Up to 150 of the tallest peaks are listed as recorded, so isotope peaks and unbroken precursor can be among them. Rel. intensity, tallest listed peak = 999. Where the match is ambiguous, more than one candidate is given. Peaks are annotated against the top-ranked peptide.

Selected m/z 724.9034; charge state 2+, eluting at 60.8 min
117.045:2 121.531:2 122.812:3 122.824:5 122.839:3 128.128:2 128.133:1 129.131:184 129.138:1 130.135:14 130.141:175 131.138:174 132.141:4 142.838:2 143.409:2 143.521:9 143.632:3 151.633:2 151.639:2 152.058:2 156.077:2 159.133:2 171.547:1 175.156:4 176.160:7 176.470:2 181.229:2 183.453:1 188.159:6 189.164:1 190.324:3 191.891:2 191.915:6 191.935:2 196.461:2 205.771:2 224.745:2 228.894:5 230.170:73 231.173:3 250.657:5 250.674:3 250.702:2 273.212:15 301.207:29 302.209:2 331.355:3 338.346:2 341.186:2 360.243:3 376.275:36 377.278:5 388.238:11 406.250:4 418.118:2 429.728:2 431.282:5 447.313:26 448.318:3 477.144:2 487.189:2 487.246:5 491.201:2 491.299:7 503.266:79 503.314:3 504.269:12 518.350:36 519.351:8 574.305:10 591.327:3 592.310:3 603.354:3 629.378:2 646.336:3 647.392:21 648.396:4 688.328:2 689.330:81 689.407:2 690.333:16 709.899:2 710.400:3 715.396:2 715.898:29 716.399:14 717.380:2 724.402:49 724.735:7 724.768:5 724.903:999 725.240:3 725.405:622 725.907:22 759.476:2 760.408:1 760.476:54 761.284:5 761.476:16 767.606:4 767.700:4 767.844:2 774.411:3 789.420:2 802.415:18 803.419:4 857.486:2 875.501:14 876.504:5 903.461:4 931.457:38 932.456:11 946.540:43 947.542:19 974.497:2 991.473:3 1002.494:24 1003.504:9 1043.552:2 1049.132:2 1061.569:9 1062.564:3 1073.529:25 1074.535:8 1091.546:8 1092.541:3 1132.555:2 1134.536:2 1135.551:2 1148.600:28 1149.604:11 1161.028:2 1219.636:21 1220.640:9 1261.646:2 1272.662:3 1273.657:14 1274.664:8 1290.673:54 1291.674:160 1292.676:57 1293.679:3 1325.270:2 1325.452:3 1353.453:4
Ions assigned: 376.275 = y1 +K[TMT6plex], 447.313 = y2 +A, 518.350 = y3 +A, 647.392 = y4 +E, 760.476 = y5 +I, 875.501 = y6 +D, 946.540 = y7 +A, 1061.569 = y8 +D, 1148.600 = y9 +S, 301.207 = b1 +[TMT6plex]-A, 388.238 = b2 +S, 503.266 = b3 +D, 574.305 = b4 +A, 689.330 = b5 +D, 802.415 = b6 +I, 931.457 = b7 +E, 1002.494 = b8 +A, 1073.529 = b9 +A, 629.378 = y4-H2O, 857.486 = y6-H2O, 1043.552 = y8-H2O, 273.212 = a1, 360.243 = a2, 903.461 = a7, 974.497 = a8, 715.898 = prec-H2O²⁺, 724.903 = prec²⁺, 230.170 = cleaved tag, 128.128 = reporter ion, 128.133 = reporter ion, 129.131 = reporter ion, 129.138 = reporter ion, 130.135 = reporter ion, 130.141 = reporter ion, 131.138 = reporter ion, 132.141 = reporter ion+i, 231.173 = cleaved tag+i, 302.209 = b1+i, 377.278 = y1+i, 448.318 = y2+i, 504.269 = b3+i, 519.351 = y3+i, 648.396 = y4+i, 690.333 = b5+i, 716.399 = prec-H2O²⁺+i, 725.405 = prec²⁺+i, 725.907 = prec²⁺+2i, 761.476 = y5+i, 803.419 = b6+i, 876.504 = y6+i, 932.456 = b7+i, 947.542 = y7+i, 1003.504 = b8+i, 1062.564 = y8+i, 1074.535 = b9+i, 1149.604 = y9+i
Proposed peptide: [TMT6plex]-ASDADIEAAK[TMT6plex]
Conf.: very high, 99%
Chemical formula: C56[13C]8H107N13[15N]2O22; Calculated monoisotopic mass: 1447.7924 Da; Intensity explained: 83%; Observed mass: 1447.792 Da; Order taken from the database: none

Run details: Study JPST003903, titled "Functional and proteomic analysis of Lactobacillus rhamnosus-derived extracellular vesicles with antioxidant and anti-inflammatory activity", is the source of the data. The sample material stems from Lacticaseibacillus rhamnosus. Proteins were proteolysed with trypsin. Precursor fragmentation: HCD.